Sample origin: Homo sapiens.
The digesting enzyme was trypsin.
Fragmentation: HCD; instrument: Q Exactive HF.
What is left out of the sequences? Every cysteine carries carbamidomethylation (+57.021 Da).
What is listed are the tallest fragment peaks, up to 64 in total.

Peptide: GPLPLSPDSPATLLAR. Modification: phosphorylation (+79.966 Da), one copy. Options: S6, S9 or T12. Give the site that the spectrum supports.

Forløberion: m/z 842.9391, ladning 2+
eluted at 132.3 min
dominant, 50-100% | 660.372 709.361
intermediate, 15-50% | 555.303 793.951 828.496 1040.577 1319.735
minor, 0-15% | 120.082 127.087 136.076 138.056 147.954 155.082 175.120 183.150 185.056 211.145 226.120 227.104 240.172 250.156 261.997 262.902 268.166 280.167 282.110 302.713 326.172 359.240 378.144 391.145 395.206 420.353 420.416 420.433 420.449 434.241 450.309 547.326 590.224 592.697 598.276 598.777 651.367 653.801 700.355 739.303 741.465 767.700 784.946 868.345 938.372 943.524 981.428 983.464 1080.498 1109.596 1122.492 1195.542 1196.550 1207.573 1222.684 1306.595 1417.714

S6 is the modified position, so the peptide reads GPLPLS[+79.9663]PDSPATLLAR. Agreement with y8 at 828.496, y9 at 943.524 and y10 at 1040.577 is found for S6 but not for S9. Judged by y7 at 741.465, y8 at 828.496 and y10 at 1040.577, the fit is to S6 and not to T12.

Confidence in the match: very high, 99%
What each peak is:
127.087  a2
155.082  b2
175.120  y1
183.150  internal-PL-CO
211.145  internal-PL
240.172  a3
250.156  b3-H2O
268.166  b3
359.240  y3
378.144  internal-PLS[+79.9663]
547.326  b6-H3PO4
555.303  y11-H3PO4++
590.224  internal-PLS[+79.9663]PD
660.372  y13-H3PO4++
700.355  y13-H2O++
709.361  y13++
741.465  y7
793.951  parent-H3PO4++
828.496  y8
943.524  y9
1040.577  y10
1109.596  y11-H3PO4
1195.542  b12-H2O
1196.550  b12-H2O M+1
1207.573  y11
1222.684  y12-H3PO4
1319.735  y13-H3PO4
1417.714  y13